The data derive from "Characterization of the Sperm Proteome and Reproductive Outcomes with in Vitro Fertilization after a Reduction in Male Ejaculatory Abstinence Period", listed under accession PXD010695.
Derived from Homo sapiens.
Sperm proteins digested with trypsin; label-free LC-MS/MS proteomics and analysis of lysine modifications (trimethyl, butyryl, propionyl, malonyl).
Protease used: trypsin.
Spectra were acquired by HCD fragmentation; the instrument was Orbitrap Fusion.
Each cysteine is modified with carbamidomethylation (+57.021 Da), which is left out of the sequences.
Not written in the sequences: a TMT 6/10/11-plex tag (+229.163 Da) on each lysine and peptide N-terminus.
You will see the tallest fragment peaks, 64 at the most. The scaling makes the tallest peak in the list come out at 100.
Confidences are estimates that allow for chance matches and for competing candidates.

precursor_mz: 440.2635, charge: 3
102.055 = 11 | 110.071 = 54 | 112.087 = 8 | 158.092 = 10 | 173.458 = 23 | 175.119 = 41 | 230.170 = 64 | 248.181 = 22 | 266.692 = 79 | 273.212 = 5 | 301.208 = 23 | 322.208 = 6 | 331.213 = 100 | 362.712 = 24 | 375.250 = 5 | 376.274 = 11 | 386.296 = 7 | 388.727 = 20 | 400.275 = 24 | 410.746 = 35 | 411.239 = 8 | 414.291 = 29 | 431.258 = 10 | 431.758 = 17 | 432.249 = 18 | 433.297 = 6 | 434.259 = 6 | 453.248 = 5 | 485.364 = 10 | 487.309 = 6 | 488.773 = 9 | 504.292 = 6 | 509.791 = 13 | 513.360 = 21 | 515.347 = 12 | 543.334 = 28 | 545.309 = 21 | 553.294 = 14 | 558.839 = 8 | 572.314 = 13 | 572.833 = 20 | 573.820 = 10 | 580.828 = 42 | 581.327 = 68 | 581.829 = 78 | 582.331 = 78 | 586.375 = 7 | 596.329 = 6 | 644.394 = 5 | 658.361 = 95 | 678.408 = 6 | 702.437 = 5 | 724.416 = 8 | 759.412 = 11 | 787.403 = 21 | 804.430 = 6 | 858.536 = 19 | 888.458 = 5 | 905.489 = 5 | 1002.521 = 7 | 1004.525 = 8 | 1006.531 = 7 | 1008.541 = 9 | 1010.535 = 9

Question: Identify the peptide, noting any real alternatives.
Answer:
1. AIEDEKR, 99%

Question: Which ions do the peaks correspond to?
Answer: immonium E = 102.055 | immonium R-NH3 = 112.087 | y1-NH3 = 158.092 | y1 = 175.119 | tag ion = 230.170 | y2++ = 266.692 | a1 = 273.212 | b1 = 301.208 | y3-H2O++ = 322.208 | y3++ = 331.213 | a2 = 386.296 | y4++ = 388.727 | b2 = 414.291 | precursor-H2O+++ = 434.259 | y5++ = 453.248 | internal-EK = 487.309 | y6++ = 509.791 | b3 = 543.334 | b6++ = 572.833 | y3-NH3 = 644.394 | b4 = 658.361 | y4-NH3 = 759.412 | b5 = 787.403 | y5-NH3 = 888.458 | y5 = 905.489

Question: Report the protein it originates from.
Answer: Outer dense fiber protein 1 (ODF1, Q14990), residues 97 to 103.